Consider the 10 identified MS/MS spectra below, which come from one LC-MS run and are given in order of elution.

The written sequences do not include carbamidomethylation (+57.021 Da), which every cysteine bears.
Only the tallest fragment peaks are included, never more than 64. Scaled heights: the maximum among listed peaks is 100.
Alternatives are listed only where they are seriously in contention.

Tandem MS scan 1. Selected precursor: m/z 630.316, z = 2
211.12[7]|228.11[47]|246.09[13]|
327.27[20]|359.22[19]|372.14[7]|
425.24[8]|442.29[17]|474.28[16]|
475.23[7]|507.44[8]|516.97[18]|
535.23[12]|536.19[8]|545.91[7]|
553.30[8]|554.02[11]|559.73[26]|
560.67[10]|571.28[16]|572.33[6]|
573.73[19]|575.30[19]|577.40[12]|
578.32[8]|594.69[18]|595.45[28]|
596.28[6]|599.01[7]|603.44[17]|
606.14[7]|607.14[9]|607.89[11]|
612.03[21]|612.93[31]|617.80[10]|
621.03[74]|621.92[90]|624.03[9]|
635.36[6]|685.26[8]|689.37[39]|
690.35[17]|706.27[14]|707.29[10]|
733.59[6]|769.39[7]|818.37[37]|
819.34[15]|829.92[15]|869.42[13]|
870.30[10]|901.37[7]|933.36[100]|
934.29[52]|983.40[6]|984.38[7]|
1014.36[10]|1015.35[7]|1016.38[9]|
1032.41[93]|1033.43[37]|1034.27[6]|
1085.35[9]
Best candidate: LNVDENTDLAR (almost certain)
Assignments:
* 211.12 = b2-NH3
* 228.11 = b2
* 246.09 = y2
* 327.27 = b3
* 359.22 = y3
* 425.24 = b4-NH3
* 442.29 = b4
* 474.28 = y4
* 516.97 = y9^2
* 553.30 = b5-H2O
* 571.28 = b5
* 572.33 = b5 13C
* 573.73 = y10^2
* 575.30 = y5
* 621.03 = prec-H2O^2
* 685.26 = b6
* 689.37 = y6
* 690.35 = y6 13C
* 769.39 = b7-NH3
* 818.37 = y7
* 819.34 = y7 13C
* 901.37 = b8
* 933.36 = y8
* 934.29 = y8 13C
* 1014.36 = b9
* 1015.35 = b9 13C
* 1032.41 = y9
* 1033.43 = y9 13C
* 1085.35 = b10

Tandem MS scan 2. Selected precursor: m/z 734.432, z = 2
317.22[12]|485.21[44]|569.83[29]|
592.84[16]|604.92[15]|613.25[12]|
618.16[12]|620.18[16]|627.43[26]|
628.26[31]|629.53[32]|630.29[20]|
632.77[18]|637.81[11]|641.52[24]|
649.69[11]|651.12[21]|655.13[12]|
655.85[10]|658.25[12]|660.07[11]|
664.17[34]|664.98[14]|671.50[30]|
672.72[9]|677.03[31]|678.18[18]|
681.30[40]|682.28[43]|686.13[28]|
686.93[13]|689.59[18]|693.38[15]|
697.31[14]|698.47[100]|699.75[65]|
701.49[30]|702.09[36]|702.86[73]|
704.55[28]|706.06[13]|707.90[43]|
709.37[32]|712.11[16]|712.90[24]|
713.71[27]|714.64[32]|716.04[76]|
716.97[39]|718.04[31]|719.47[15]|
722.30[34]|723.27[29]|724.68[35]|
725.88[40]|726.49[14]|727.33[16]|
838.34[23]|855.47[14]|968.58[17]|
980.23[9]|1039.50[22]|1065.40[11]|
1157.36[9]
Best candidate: LTDVANQLKPAVAK (almost certain)
Assignments:
* 317.22 = y3
* 485.21 = y5
* 569.83 = y11^2
* 613.25 = y6
* 627.43 = y12^2
* 726.49 = y7
* 838.34 = b8-NH3
* 855.47 = b8
* 968.58 = y9
* 1039.50 = y10

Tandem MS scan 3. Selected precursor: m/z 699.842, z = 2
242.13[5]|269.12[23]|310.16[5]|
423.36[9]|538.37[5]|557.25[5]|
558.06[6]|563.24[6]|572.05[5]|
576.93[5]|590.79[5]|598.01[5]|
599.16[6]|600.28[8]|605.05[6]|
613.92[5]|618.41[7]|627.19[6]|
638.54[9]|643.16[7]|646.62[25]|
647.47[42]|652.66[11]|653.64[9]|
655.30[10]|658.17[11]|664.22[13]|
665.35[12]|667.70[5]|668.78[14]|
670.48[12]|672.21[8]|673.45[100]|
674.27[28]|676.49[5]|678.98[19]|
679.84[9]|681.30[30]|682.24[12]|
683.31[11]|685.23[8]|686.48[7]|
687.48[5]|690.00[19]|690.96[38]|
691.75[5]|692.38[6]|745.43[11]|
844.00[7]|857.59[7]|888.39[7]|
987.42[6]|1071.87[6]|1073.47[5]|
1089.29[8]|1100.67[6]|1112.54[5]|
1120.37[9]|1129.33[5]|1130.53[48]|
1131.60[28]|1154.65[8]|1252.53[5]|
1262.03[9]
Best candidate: HMGTEVGYTIYK (almost certain)
Assignments:
* 269.12 = b2
* 310.16 = y2
* 423.36 = y3
* 538.37 = b5-H2O
* 655.30 = b6
* 670.48 = y5-NH3
* 690.96 = prec-H2O^2
* 1073.47 = y9
* 1089.29 = b10
* 1112.54 = y10-H2O
* 1130.53 = y10
* 1131.60 = y10 13C
* 1252.53 = b11

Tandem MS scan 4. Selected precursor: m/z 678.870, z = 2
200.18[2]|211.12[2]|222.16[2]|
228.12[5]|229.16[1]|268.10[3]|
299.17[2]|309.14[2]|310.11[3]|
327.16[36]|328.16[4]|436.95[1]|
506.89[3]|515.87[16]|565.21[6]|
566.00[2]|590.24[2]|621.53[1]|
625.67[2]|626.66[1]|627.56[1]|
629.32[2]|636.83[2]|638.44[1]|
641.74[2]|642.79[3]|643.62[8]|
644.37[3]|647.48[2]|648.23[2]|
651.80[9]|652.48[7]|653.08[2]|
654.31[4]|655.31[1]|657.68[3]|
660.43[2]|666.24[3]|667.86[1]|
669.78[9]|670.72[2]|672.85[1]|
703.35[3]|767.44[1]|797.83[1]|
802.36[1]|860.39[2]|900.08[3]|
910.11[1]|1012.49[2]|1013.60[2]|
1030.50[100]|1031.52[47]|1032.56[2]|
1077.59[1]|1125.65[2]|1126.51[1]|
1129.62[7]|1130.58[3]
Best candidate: NLVPMVIEQTGR (almost certain)
Assignments:
* 228.12 = b2
* 299.17 = a3
* 309.14 = b3-H2O
* 310.11 = b3-NH3
* 327.16 = b3
* 515.87 = y9^2
* 565.21 = y10^2
* 590.24 = y5
* 654.31 = b6
* 655.31 = b6 13C
* 669.78 = prec-H2O^2
* 703.35 = y6
* 767.44 = b7
* 1012.49 = y9-H2O
* 1030.50 = y9
* 1031.52 = y9 13C
* 1129.62 = y10
* 1130.58 = y10 13C

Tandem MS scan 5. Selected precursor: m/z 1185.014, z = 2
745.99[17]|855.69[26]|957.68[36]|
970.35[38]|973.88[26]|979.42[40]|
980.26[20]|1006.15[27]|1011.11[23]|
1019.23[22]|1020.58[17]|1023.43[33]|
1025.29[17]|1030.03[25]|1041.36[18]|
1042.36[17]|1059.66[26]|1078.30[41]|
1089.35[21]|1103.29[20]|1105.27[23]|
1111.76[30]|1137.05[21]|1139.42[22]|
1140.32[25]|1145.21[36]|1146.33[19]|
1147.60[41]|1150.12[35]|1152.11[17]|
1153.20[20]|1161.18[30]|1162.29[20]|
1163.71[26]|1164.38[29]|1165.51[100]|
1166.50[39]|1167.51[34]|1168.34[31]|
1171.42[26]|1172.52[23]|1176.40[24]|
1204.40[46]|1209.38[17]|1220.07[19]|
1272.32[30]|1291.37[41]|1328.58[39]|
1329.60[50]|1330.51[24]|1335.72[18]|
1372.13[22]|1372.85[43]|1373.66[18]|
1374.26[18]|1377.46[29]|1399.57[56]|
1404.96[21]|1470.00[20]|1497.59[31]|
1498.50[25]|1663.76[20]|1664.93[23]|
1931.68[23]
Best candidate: DQADFETYAYSVQDEM[Oxidation]IAEK (highly likely)
Assignments:
* 970.35 = b8
* 979.42 = y8
* 980.26 = y8 13C
* 1023.43 = b9-H2O
* 1041.36 = b9
* 1078.30 = y9
* 1165.51 = y10
* 1166.50 = y10 13C
* 1204.40 = b10
* 1291.37 = b11
* 1328.58 = y11
* 1399.57 = y12
* 1663.76 = y14
* 1664.93 = y14 13C

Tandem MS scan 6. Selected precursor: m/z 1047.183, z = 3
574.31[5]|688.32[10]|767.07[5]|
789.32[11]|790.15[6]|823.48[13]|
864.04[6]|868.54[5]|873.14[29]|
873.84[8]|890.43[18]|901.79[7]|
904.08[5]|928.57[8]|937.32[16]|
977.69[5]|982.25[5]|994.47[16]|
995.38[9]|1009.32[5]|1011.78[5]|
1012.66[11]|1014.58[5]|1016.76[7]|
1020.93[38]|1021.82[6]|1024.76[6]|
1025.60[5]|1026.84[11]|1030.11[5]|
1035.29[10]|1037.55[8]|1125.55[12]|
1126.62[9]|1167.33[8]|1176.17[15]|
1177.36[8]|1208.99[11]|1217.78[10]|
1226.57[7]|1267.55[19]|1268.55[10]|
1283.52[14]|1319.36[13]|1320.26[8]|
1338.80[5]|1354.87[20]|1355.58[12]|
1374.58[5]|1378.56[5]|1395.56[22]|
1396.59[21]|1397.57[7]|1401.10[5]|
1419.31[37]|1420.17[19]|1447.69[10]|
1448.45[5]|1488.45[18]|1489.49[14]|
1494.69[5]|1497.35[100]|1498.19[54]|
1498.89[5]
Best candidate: LIIGGNPVTKEACEYVGADDFTTNAAEGVK (almost certain)
Assignments:
* 574.31 = y6
* 688.32 = y7
* 789.32 = y8
* 790.15 = y8 13C
* 823.48 = b15^2
* 864.04 = b16-H2O^2
* 873.14 = b16^2
* 890.43 = y9
* 937.32 = b18^2
* 994.47 = b19^2
* 1037.55 = y10
* 1125.55 = b21^2
* 1176.17 = b22^2
* 1217.78 = b23-H2O^2
* 1226.57 = b23^2
* 1267.55 = y12
* 1268.55 = y12 13C
* 1283.52 = b24^2
* 1319.36 = b25^2
* 1354.87 = b26^2
* 1378.56 = y14-NH3
* 1395.56 = y14
* 1396.59 = y14 13C
* 1419.31 = b27^2
* 1447.69 = b28^2
* 1488.45 = b29-H2O^2
* 1494.69 = y15
* 1497.35 = b29^2

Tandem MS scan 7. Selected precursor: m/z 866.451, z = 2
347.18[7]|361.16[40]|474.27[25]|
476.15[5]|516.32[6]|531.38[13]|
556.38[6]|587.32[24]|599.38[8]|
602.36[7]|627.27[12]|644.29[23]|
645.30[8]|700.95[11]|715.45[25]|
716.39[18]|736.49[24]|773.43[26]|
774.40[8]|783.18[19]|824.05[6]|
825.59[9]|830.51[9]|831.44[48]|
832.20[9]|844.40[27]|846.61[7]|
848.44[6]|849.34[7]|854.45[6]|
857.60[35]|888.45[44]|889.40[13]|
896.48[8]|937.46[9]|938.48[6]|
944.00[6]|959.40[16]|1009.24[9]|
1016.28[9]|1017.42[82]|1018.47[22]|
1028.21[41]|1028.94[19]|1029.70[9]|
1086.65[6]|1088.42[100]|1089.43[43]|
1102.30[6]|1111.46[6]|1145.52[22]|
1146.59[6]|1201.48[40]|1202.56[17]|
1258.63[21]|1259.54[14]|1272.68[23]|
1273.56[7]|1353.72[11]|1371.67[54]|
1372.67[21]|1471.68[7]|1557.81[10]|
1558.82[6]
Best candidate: LFAQALAEDGELLGER (almost certain)
Assignments:
* 361.16 = y3
* 474.27 = y4
* 531.38 = b5
* 587.32 = y5
* 627.27 = b6-NH3
* 644.29 = b6
* 645.30 = b6 13C
* 700.95 = y13^2
* 715.45 = b7
* 716.39 = y6
* 736.49 = y14^2
* 773.43 = y7
* 774.40 = y7 13C
* 844.40 = b8
* 857.60 = prec-H2O^2
* 888.45 = y8
* 889.40 = y8 13C
* 959.40 = b9
* 1017.42 = y9
* 1018.47 = y9 13C
* 1088.42 = y10
* 1089.43 = y10 13C
* 1145.52 = b11
* 1146.59 = b11 13C
* 1201.48 = y11
* 1202.56 = y11 13C
* 1258.63 = b12
* 1259.54 = b12 13C
* 1272.68 = y12
* 1273.56 = y12 13C
* 1353.72 = b13-H2O
* 1371.67 = b13
* 1372.67 = b13 13C
* 1471.68 = y14
* 1557.81 = b15
* 1558.82 = b15 13C

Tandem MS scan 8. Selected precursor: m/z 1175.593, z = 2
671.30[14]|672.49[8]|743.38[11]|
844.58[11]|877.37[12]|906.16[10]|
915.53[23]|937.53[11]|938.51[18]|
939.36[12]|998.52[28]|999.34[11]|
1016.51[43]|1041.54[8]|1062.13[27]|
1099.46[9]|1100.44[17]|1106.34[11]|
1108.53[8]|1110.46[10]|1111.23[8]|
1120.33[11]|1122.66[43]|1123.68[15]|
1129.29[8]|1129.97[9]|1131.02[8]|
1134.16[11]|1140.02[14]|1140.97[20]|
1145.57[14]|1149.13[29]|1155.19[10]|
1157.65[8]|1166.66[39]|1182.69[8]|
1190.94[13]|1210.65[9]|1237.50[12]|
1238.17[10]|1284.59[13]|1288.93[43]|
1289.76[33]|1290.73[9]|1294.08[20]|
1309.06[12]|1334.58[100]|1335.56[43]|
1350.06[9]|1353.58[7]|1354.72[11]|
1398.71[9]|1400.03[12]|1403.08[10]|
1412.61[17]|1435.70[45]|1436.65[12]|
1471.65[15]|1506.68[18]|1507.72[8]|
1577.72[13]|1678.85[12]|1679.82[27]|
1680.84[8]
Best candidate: ALEMAGVTAATPDPSPGISYFVR (highly likely)
Assignments:
* 671.30 = y5
* 915.53 = b10
* 938.51 = y8
* 939.36 = y8 13C
* 998.52 = b11-H2O
* 999.34 = b11-H2O 13C
* 1016.51 = b11
* 1122.66 = y10
* 1123.68 = y10 13C
* 1140.02 = y22^2
* 1166.66 = prec-H2O^2
* 1210.65 = b13-H2O
* 1237.50 = y11
* 1334.58 = y12
* 1335.56 = y12 13C
* 1412.61 = b15
* 1435.70 = y13
* 1436.65 = y13 13C
* 1506.68 = y14
* 1507.72 = y14 13C
* 1577.72 = y15
* 1678.85 = y16
* 1679.82 = b18
* 1680.84 = b18 13C

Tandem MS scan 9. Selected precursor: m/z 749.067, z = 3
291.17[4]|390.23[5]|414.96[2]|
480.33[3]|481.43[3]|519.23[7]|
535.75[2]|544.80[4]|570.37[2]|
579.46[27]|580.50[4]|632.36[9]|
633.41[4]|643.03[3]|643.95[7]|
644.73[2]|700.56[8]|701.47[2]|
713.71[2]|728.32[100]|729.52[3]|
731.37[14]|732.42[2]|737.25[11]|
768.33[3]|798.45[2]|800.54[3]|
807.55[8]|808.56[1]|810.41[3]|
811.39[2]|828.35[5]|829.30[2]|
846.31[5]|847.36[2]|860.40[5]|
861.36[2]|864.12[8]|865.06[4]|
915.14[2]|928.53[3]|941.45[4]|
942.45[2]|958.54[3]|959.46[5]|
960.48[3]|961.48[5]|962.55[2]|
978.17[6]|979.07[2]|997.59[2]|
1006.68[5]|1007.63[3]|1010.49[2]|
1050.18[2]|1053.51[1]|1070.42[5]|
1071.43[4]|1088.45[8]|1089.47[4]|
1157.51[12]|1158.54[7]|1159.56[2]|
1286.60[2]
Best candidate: ETVSTQTVLEPVTEVIEVGSK (almost certain)
Assignments:
* 291.17 = y3
* 390.23 = y4
* 519.23 = y5
* 544.80 = b10^2
* 579.46 = y11^2
* 632.36 = y6
* 633.41 = y6 13C
* 643.03 = b12^2
* 643.95 = y12^2
* 700.56 = y13^2
* 731.37 = y7
* 732.42 = y7 13C
* 800.54 = y15^2
* 807.55 = b15^2
* 828.35 = b8-H2O
* 829.30 = b8-H2O 13C
* 846.31 = b8
* 847.36 = b8 13C
* 860.40 = y8
* 861.36 = y8 13C
* 864.12 = b16^2
* 928.53 = b17^2
* 941.45 = b9-H2O
* 958.54 = y18^2
* 959.46 = b9
* 960.48 = b9 13C
* 961.48 = y9
* 962.55 = y9 13C
* 978.17 = b18^2
* 1006.68 = b19^2
* 1088.45 = b10
* 1089.47 = b10 13C
* 1157.51 = y11
* 1158.54 = y11 13C
* 1286.60 = y12

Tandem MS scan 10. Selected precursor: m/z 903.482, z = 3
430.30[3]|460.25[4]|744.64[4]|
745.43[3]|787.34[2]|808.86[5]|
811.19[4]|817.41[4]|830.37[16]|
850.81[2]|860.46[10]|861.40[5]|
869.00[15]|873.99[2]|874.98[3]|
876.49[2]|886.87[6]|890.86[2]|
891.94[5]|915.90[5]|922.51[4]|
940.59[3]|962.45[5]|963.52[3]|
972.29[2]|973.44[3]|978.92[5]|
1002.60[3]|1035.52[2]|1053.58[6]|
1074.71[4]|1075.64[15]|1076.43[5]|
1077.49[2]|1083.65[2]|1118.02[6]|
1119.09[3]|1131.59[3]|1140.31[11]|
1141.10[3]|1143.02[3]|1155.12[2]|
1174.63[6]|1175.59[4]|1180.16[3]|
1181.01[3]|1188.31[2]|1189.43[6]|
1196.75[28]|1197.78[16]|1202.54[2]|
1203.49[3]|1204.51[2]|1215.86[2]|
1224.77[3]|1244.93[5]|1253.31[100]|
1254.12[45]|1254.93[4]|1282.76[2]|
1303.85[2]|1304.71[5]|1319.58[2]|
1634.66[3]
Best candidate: LFAPLYGSIIVETTETLDDAELIGK (almost certain)
Assignments:
* 430.30 = y4
* 817.41 = y15^2
* 860.46 = y8
* 861.40 = y8 13C
* 962.45 = b9
* 963.52 = b9 13C
* 1002.60 = y19^2
* 1074.71 = y10
* 1075.64 = b10 or b20^2
* 1140.31 = b21^2
* 1174.63 = b11
* 1175.59 = b11 13C
* 1189.43 = y22^2
* 1196.75 = b22^2
* 1203.49 = y11
* 1204.51 = y11 13C
* 1224.77 = y23^2
* 1253.31 = b23^2
* 1303.85 = b12
* 1304.71 = y12

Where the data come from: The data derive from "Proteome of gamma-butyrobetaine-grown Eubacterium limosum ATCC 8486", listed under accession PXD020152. Species: Eubacterium limosum. Proteome of Eubacterium limosum grown on gamma-butyrobetaine to identify enzymes for its demethylation. Four biological replicate cultures were analyzed; comparison to lactate-grown cells comes from earlier datasets. Sample conditions: strain: ATCC 8486; genome: CP019962.1; material: cells; treatment: gamma-butyrobetaine as growth substrate; dose: 50 mM; medium: defined anaerobic low salt medium. The sample was digested using trypsin. Mass spectrometer: Orbitrap Fusion. MS2 resolution: low (0.5 m/z tolerance).